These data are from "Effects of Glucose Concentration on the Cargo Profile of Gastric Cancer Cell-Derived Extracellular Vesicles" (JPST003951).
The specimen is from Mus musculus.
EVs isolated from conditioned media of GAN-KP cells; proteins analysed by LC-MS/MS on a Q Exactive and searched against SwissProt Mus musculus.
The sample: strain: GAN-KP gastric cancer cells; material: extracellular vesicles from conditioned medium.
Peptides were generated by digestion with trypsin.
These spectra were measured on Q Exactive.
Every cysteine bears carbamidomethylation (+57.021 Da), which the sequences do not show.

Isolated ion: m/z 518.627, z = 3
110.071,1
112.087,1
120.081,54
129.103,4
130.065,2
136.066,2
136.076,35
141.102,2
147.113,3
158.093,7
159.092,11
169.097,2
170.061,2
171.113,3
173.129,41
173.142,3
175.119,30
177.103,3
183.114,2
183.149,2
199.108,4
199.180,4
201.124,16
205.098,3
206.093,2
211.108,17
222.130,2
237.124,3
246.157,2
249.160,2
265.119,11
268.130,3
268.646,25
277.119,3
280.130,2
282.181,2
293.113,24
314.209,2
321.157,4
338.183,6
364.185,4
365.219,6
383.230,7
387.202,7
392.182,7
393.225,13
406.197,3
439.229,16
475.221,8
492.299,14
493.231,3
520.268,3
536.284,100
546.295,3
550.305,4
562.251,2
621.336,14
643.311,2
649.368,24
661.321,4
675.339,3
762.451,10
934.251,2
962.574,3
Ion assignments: y4 536.284, a2 173.129, imm(Y) 136.076, y1 175.119, y4++ 268.646, y5 649.368, internal YE 293.113, b2 201.124, y3 439.229, internal TY 265.119, y6 762.451, b4-H2O 475.221, y1-NH3 158.093, internal YEV 392.182, y2 338.183, y2-NH3 321.157, internal PT 199.108, b6-H2O 661.321, b3 364.185, b4 493.231, internal TY-CO 237.124, y8 962.574, internal LYE 406.197, internal PT-CO 171.113, internal SLL 314.209, b2-H2O 183.114, imm(R-NH3) 112.087
Best candidate: SLYEVSLLLPTYR
Posterior probability: 0.99
Formula: C73H116N16O21
From protein: FAT atypical cadherin 1 (Fat1, A0A1L1SQU7)
Precursor neutral mass: 1552.859 Da
Residues the ladder does not order: S1-L2, S6-L7